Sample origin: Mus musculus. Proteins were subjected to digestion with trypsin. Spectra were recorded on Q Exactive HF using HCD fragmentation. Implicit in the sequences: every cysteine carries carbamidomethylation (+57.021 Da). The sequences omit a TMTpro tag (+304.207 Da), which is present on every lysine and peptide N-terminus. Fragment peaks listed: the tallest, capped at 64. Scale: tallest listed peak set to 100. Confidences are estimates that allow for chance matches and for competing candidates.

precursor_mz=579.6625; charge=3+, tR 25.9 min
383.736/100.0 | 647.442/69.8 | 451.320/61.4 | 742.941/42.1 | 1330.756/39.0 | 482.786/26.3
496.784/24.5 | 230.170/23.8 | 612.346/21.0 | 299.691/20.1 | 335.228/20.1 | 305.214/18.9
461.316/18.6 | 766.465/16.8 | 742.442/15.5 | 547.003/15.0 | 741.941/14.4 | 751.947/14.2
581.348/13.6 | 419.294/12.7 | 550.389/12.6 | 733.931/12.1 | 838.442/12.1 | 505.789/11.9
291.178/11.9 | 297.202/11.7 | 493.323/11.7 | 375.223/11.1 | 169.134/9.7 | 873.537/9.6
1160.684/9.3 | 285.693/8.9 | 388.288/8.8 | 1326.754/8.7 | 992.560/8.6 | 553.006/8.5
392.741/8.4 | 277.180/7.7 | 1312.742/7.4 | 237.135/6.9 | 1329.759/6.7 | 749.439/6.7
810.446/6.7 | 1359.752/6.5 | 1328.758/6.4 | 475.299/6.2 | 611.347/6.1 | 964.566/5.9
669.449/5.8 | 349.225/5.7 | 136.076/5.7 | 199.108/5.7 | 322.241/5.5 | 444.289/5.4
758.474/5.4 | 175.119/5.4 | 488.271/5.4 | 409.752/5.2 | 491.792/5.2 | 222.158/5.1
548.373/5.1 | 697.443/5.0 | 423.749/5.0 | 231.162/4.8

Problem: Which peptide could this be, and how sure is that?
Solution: RHVS[+79.9663]PEPVK
Confidence in the match: almost certain
Close rivals: none found

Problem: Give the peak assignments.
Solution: 231.16: b1++ | 237.14: internal-HV | 291.18: b2-NH3++ | 299.69: b2++ | 305.21: cleaved tag | 349.23: b3++ | 383.74: b4-H3PO4++ | 451.32: y1 | 461.32: b1 | 496.78: b6-H3PO4++ | 547.00: parent-H3PO4+++ | 550.39: y2 | 581.35: b2-NH3 | 647.44: y3 | 669.45: a3 | 697.44: b3 | 758.47: y4-H2O | 766.47: b4-H3PO4 | 873.54: y5 | 992.56: b6-H3PO4

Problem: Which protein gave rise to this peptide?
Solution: Proliferation marker protein Ki-67 (Mki67, E9PVX6), residues 2977 to 2985.

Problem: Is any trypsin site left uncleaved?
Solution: It contains 1, located after R1.